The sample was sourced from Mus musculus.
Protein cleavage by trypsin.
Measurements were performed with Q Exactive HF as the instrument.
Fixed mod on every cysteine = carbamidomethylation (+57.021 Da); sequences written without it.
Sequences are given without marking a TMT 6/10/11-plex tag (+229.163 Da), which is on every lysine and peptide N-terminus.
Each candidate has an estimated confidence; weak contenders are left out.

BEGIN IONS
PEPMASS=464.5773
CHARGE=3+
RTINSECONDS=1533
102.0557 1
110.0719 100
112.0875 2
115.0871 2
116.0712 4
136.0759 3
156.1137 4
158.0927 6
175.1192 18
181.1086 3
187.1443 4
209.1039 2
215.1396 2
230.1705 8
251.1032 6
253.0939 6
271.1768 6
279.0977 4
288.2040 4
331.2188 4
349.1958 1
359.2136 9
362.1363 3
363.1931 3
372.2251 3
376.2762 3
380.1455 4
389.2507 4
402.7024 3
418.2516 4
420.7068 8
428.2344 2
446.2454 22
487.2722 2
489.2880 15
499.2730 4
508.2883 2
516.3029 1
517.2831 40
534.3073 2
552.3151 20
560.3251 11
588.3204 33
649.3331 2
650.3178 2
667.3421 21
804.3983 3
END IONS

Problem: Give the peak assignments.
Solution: E immonium (102.0557); H immonium (110.0719); R-NH3 immonium (112.0875); Y immonium (136.0759); y1-NH3 (158.0927); y1 (175.1192); internal AH-CO (181.1086); internal TL-CO (187.1443); internal AH (209.1039); internal TL (215.1396); cleaved tag (230.1705); internal DY-CO (251.1032); internal HD (253.0939); y2-NH3 (271.1768); internal DY (279.0977); y2 (288.2040); a1 (331.2188); b1 (359.2136); internal DYT-H2O (362.1363); b5(2+) (363.1931); y3-NH3 (372.2251); internal DYT (380.1455); y3 (389.2507); y6(2+) (402.7024); a2 (418.2516); b6(2+) (420.7068); b2-H2O (428.2344); b2 (446.2454); a3 (489.2880); b3-H2O (499.2730); b3 (517.2831); y4-H2O (534.3073); y4 (552.3151); a4 (560.3251); b4 (588.3204); y5-H2O (649.3331); y5-NH3 (650.3178); y5 (667.3421); y6 (804.3983)

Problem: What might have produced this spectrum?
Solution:
1. ESAAHDYTLR | 0.99